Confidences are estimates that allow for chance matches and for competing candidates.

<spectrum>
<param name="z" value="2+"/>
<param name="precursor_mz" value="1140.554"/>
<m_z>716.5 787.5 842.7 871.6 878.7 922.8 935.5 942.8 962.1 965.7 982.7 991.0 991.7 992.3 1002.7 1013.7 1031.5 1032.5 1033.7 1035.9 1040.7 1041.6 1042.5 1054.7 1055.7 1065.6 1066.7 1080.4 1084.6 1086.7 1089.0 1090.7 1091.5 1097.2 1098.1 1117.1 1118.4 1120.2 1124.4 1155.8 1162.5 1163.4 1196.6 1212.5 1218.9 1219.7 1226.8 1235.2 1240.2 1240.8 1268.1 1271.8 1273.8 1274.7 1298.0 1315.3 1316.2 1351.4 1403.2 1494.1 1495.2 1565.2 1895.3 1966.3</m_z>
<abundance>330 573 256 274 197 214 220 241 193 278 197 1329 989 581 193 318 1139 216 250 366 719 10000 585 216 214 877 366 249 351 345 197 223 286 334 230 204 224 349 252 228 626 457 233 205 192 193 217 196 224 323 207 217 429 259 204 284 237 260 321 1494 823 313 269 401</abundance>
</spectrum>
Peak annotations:
* 871.6 = y8
* 942.8 = y9 +A
* 1013.7 = y10 +A
* 1155.8 = y12 +AA
* 1226.8 = y13 +A
* 1298.0 = y14 +A
* 1494.1 = y16 +PV
* 1565.2 = y17 +A
* 1033.7 = y22(2+)
* 716.5 = b7
* 787.5 = b8 +A
* 1054.7 = b11 +PVA
* 1196.6 = b13 +AA
* 1966.3 = b21
* 965.7 = b10-H2O
* 1495.2 = y16+i
Suggested sequence: (ac)-ATEEGDAAPVAAAAAAEENLAPAK - 90%
Mods: acetylation on the N-terminus
Intensity explained: 19%
Cleavages seen: 11 of 23
Precursor neutral mass: 2279.093 Da
Residues whose order the peaks leave open: A1-T2, E3-A7, P9-V10, E17-A21, P22-K24

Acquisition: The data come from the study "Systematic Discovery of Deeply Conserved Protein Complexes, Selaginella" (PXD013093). The material is from Selaginella moellendorffii. Conditions of this sample: run type: fraction series; material: green tissue; extract: native protein extract, size exclusion chromatography; fraction: SEC fraction 04. Proteins were subjected to digestion with trypsin. The peptides were measured on Orbitrap Fusion Lumos. Fragment m/z values are accurate only to about 0.5.